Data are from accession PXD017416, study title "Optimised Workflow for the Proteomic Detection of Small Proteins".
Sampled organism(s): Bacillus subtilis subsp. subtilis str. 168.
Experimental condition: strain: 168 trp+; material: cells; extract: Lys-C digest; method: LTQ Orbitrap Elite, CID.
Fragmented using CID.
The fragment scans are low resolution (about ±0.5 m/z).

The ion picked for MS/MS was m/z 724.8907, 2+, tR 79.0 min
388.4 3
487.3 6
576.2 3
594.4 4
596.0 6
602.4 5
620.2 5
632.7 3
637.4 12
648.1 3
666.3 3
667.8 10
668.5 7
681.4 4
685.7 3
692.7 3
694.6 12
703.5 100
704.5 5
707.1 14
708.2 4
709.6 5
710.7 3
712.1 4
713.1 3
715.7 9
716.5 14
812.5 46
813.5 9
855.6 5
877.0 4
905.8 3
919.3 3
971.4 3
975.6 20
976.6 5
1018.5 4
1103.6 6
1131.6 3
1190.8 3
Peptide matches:
1. [Carbamyl]-AGSSQYPIDVLKK | good, 85%
2. other | speculative, 15%
Formula: C64H105N17O21; Monoisotopic mass: 1447.7671 Da; Explained intensity: 37%; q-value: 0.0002; Source protein: Oligopeptidase PepF (pepF, O31605); Protein positions: 623-635
Marked peaks:
y3	388.4
y4	487.3
y5	602.4
y7	812.5
y8	975.6
y9	1103.6
y10	1190.8
y10(2+)	596.0
y12(2+)	667.8
b6	637.4
b6-NH3	620.2
y7+i	813.5
y8+i	976.6